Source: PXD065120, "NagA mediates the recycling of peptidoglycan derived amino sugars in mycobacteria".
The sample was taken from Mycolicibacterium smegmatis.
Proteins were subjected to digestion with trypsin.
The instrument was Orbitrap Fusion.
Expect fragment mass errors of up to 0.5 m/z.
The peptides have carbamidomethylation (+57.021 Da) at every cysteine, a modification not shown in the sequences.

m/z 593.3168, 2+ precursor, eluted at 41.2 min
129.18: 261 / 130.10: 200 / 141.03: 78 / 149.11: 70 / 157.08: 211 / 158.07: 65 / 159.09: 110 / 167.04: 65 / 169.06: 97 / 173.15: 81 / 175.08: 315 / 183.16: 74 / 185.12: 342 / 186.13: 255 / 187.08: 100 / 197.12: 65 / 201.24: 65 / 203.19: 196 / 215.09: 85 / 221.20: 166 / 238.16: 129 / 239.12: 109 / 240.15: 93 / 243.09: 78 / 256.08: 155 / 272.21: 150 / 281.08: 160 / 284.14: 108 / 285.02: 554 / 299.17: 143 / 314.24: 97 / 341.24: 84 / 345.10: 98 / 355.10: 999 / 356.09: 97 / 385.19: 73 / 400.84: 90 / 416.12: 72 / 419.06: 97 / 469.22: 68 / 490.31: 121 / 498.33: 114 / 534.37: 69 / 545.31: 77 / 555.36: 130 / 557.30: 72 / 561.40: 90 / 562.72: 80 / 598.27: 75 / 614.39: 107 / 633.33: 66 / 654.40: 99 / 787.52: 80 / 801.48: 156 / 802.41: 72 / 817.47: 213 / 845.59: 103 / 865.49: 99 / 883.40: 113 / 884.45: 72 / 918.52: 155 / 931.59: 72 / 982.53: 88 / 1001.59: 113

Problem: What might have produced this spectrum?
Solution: PSAIYVGPEPR [confident]

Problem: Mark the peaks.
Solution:
mz,ion
157.08,a2+ or y1-H2O+
167.04,b2-H2O+
175.08,y1+
185.12,b2+
238.16,b3-H2O+
256.08,b3+
272.21,y2+
341.24,a4+
498.33,y4+
555.36,y5+
654.40,y6+
817.47,y7+
1001.59,y9+

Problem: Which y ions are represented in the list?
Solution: y1, y2, y4, y5, y6, y7 and y9.

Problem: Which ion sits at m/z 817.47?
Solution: m/z 817.47 is identified as y7+, representing the last 7 residues (YVGPEPR), charge 1+.

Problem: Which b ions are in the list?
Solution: b2 and b3.